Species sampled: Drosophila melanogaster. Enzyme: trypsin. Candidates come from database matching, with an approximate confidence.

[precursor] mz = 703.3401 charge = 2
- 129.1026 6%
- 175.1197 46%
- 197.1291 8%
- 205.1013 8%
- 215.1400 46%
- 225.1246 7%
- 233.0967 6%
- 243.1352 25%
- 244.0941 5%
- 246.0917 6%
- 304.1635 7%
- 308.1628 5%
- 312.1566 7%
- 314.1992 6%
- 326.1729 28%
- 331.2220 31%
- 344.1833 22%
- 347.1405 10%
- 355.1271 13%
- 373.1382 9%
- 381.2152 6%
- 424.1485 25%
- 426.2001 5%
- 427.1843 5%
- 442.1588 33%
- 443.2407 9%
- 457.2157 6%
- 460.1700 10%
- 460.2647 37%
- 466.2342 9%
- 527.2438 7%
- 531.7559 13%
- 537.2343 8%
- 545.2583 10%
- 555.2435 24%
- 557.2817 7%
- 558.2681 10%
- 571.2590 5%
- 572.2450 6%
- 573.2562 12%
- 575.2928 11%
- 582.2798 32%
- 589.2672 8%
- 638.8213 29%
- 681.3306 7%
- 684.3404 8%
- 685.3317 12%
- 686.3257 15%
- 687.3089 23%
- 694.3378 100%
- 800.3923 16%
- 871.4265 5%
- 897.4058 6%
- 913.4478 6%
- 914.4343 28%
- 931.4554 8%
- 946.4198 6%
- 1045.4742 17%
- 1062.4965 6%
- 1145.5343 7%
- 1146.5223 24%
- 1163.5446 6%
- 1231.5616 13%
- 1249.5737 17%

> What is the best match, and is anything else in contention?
{"ELTMNIEDERR": "99%"}

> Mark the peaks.
y1 175.12
int. TM-CO 205.10
a2 215.14
b2-H2O 225.12
int. TM 233.10
b2 243.14
int. MN 246.09
b3-H2O 326.17
y2 331.22
b3 344.18
int. TMN 347.14
y3-NH3 443.24
b4-H2O 457.22
y3 460.26
y7(2+) 466.23
y8(2+) 531.76
y4-H2O 557.28
y4-NH3 558.27
b5-H2O 571.26
b5-NH3 572.25
y4 575.29
y9(2+) 582.28
b5 589.27
y10(2+) 638.82
b6-H2O 684.34
b6-NH3 685.33
y5-H2O 686.33
y5-NH3 687.31
prec-H2O(2+) 694.34
y6-NH3 800.39
y7-H2O 913.45
y7-NH3 914.43
y7 931.46
b8 946.42
y8-NH3 1045.47
y8 1062.50
y9-H2O 1145.53
y9-NH3 1146.52
y9 1163.54
b10 1231.56